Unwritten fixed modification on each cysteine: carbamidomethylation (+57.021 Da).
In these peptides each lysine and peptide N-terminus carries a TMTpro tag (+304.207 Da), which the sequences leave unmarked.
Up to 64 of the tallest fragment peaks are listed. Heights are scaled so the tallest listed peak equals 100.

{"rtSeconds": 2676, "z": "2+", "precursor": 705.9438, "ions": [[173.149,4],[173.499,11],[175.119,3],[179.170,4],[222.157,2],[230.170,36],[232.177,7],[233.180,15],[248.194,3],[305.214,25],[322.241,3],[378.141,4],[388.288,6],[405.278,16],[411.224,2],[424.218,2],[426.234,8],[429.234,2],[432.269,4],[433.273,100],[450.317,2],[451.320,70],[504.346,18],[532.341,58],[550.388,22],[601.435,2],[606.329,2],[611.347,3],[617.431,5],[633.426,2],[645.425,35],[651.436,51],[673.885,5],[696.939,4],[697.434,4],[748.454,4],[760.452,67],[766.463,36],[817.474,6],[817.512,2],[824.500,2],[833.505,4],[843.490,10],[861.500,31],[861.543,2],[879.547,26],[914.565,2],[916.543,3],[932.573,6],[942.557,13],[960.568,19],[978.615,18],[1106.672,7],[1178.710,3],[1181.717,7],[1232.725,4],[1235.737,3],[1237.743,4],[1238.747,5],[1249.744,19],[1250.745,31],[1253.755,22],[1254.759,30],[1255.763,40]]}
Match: QVIDTVK, 99%
Formula: C51[13C]14H113N11[15N]4O18; Precursor mass error: -0.6 ppm; Share of listed intensity explained: 67%; Bond coverage: 6 of 6; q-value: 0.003; Protein's organism: Rattus norvegicus; Neutral mass: 1409.873 Da; Stretches of unproven order: none
Fragment ions: b1 (433.273) | y1 (451.320) | b4 (760.452) | b2 (532.341) | y3 (651.436) | y4 (766.463) | b3 (645.425) | b5 (861.500) | y5 (879.547) | whole tag (305.214) | y2 (550.388) | b6 (960.568) | a2 (504.346) | y6 (978.615) | a1 (405.278) | b6-H2O (942.557) | b5-H2O (843.490) | a6 (932.573) | a3 (617.431) | prec-NH3²⁺ (697.434) | a5 (833.505) | y4-H2O (748.454) | prec-H2O²⁺ (696.939) | y3-H2O (633.426) | y5-H2O (861.543) | int VIDT (429.234)

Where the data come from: Source species: Rattus norvegicus. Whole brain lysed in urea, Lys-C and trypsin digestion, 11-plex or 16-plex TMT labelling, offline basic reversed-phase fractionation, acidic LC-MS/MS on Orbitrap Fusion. Conditions of this sample: material: whole brain. Proteins were proteolysed with trypsin. Instrument and fragmentation method: Orbitrap Fusion, HCD.